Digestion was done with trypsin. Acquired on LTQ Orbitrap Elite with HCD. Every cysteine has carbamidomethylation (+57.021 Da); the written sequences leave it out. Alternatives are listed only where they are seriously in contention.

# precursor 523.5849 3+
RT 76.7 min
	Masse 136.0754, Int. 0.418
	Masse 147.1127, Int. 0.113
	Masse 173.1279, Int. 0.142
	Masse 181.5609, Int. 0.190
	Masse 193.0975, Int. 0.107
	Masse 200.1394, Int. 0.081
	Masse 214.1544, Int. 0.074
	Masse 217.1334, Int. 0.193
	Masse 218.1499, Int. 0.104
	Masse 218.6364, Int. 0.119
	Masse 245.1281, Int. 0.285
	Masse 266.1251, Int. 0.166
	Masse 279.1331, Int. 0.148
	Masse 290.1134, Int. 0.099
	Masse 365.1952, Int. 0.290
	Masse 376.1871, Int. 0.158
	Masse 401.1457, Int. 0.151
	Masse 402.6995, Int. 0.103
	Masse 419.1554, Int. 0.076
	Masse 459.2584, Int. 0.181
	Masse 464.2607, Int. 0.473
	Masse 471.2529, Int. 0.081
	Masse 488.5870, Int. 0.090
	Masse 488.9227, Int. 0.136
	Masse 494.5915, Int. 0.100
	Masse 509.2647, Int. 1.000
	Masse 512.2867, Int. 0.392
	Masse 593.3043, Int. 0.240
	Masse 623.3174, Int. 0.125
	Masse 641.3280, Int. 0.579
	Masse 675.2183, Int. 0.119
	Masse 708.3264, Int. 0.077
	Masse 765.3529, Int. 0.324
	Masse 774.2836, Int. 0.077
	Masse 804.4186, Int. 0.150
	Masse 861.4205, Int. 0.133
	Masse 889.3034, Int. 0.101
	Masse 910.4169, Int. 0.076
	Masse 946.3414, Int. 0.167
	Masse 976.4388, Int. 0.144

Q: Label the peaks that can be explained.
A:
147.1127 y1 +K
218.1499 y2 +A
512.2867 y4 +FF
641.3280 y5 +E
402.6995 y6 2+ +Y
861.4205 y7 +G
976.4388 y8 +D
266.1251 b2 +HQ
365.1952 b3 +V
464.2607 b4 +V
593.3043 b5 +E
708.3264 b6 +D
765.3529 b7 +G
200.1394 y2-H2O
623.3174 y5-H2O
136.0754 immonium Y

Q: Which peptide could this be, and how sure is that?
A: HQVVEDGYEFFAK
Certainty: confident

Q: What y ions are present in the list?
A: y1, y2, y4, y5, y6, y7 and y8.

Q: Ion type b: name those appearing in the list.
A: b2, b3, b4, b5, b6 and b7.